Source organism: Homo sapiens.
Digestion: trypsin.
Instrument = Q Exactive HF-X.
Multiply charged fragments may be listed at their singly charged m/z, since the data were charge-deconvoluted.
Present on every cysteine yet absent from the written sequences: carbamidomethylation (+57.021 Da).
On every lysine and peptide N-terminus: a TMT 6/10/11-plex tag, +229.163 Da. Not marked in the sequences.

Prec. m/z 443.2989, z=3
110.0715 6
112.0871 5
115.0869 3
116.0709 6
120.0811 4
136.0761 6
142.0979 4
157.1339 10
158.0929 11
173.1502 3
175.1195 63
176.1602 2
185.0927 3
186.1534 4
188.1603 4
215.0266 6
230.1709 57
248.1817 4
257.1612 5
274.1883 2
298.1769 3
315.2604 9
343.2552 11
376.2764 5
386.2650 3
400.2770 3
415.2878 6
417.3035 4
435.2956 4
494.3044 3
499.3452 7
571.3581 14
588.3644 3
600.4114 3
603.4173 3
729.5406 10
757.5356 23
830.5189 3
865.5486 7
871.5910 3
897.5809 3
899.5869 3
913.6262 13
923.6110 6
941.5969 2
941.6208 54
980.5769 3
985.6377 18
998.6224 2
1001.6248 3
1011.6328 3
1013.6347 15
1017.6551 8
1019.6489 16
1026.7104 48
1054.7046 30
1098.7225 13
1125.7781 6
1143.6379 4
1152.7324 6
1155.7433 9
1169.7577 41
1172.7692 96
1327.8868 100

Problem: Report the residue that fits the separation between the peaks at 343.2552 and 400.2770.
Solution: The gap is 57.0218, which matches glycine (G), residue mass 57.0215.

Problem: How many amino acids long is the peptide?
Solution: Residue count: 8.

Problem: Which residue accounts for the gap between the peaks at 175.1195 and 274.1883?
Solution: Observed 99.0688, residue mass 99.0684, matched to valine (V).

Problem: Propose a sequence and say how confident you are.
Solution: LGKPSLVR [99%]

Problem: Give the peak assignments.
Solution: 1327.8868: precursor, 175.1195: y1, 230.1709: whole tag, 941.6208: b5, 1026.7104: a6, 1054.7046: b6, 757.5356: b3, 985.6377: y7, 571.3581: y5, 913.6262: a5, 343.2552: b1, 158.0929: y1-NH3, 729.5406: a3, 315.2604: a1, 923.6110: b5-H2O, 112.0871: immonium R-NH3, 257.1612: y2-NH3, 400.2770: b2, 298.1769: int PSL, 274.1883: y2

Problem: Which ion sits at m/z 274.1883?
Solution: The peak at m/z 274.1883 belongs to y2, i.e. the last 2 residues (VR), charge 1+.

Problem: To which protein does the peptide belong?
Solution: ATPase family AAA domain-containing protein 3A (ATAD3A, Q9NVI7), residues 279 to 286; the same sequence is also encoded elsewhere (other genes: 2).

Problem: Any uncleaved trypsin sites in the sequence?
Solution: No, none.

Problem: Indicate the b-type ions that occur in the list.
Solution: b1, b2, b3, b5 and b6.